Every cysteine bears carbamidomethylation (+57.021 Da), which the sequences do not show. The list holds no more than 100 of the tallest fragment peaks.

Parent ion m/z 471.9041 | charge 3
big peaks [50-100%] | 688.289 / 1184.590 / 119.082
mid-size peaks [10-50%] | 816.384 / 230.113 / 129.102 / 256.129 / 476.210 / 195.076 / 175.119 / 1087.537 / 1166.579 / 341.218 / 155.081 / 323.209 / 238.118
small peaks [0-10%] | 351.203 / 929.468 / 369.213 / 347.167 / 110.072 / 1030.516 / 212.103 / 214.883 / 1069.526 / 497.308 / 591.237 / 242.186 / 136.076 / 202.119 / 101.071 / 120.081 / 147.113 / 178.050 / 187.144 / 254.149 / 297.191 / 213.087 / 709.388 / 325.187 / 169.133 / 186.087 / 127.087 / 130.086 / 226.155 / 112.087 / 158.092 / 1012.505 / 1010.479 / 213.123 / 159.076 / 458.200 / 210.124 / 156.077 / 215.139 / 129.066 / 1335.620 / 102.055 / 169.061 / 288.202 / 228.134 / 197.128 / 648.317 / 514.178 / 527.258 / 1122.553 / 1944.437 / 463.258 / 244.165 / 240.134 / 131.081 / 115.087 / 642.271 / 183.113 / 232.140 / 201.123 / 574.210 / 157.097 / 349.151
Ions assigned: y1 = 175.119; y3 = 347.167; y4 = 476.210; y5 = 591.237; y6 = 688.289; y7 = 816.384; y8 = 929.468; y9 = 1030.516; y10 = 1087.537; y11 = 1184.590; b2 = 230.113; y1-NH3 = 158.092; y4-H2O = 458.200; y5-NH3 = 574.210; y9-H2O = 1012.505; y10-H2O = 1069.526; y11-H2O = 1166.579; y12-NH3^2+ = 648.317; b2-H2O = 212.103; b2-NH3 = 213.087; b7-NH3 = 709.388; a2 = 202.119; int PG-CO = 127.087; int GT-CO = 131.081; int PG = 155.081; int GT = 159.076; int TI-CO = 187.144; int TI-H2O = 197.128; int TI = 215.139; int KP = 226.155; int PGT-H2O = 238.118; int IK = 242.186; int PGT = 256.129; int PGTI = 369.213; int PGTIK = 497.308; int PDEGD = 514.178; imm(Q) = 101.071; imm(E) = 102.055; imm(R-NH3) = 112.087
Top hit: TQPGTIKPDEGDR
Probability correct: 99%
Precursor error: +0.6 ppm; Matched intensity: 68%; Backbone bonds with an ion: 10 of 12; Precursor neutral mass: 1412.690 Da; Order taken from the database: T1-Q2, G11-D12

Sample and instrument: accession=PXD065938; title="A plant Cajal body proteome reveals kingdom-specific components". Derived from Nicotiana benthamiana. Sample details: material: leaf; extract: streptavidin-enriched biotinylated proteins; treatment: biotin labelling; method: Q Exactive HF, top7; pooled peak list. Digested with trypsin. Fragments with a clear isotope pattern were recalculated as singly charged ions.